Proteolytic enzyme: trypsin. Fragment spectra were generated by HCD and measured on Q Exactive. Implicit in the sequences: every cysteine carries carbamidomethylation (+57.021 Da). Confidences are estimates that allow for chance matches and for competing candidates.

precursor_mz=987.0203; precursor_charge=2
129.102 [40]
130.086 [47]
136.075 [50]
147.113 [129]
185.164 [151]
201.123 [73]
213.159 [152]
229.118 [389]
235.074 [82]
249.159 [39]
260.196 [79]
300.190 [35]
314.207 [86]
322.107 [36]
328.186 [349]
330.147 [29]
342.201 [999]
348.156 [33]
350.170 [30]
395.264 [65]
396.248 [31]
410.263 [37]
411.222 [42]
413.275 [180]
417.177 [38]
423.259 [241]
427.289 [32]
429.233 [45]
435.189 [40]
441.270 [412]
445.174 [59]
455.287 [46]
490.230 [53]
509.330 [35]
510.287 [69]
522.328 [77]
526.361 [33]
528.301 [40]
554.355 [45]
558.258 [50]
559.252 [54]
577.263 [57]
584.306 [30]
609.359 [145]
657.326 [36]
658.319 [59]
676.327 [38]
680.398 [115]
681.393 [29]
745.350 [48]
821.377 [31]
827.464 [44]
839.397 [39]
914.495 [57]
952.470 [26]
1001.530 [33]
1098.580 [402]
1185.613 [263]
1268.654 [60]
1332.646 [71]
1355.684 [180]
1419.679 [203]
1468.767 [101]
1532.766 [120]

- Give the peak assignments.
  y_1 (147.113); y_2 (260.196); y_3 (423.259); y_4 (522.328); y_5 (609.359); y_6 (680.398); y_7 (827.464); y_8 (914.495); y_9 (1001.530); y_10 (1098.580); y_11 (1185.613); y_12 (1332.646); y_13 (1419.679); y_14 (1532.766); b_2 (229.118); b_3 (342.201); b_4 (441.270); b_5 (554.355); y_1-H2O (129.102); y_1-NH3 (130.086); y_11-H2O^2+ (584.306); y_12-CH4SO (1268.654); y_12-NH3^2+ (658.319); y_13-CH4SO (1355.684); y_14-CH4SO (1468.767); a_2 (201.123); a_3 (314.207); a_4 (413.275); a_5 (526.361); internal LV-CO (185.164); internal LV (213.159); internal SM[Oxidation] (235.074); internal VLS (300.190); internal SM[Oxidation]S (322.107); internal DLV (328.186); internal LSM[Oxidation]-H2O (330.147); internal LSM[Oxidation] (348.156); internal SVY (350.170); internal LSM[Oxidation]S (435.189); internal PSSFA (490.230); internal PSSFAS (577.263); immonium Y (136.075)

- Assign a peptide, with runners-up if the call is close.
  IDLVLSM[Oxidation]SPSSFASVYIK
Match probability: 0.99
Close rivals: none found

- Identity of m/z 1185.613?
  For m/z 1185.613, the assignment is y_11: the last 11 residues (SPSSFASVYIK), charge 1+.

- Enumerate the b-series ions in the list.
  b2, b3, b4 and b5.

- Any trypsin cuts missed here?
  Missed cleavages: none.

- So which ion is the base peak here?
  mz=342.201; ion=b_3; description=the first 3 residues (IDL), charge 1+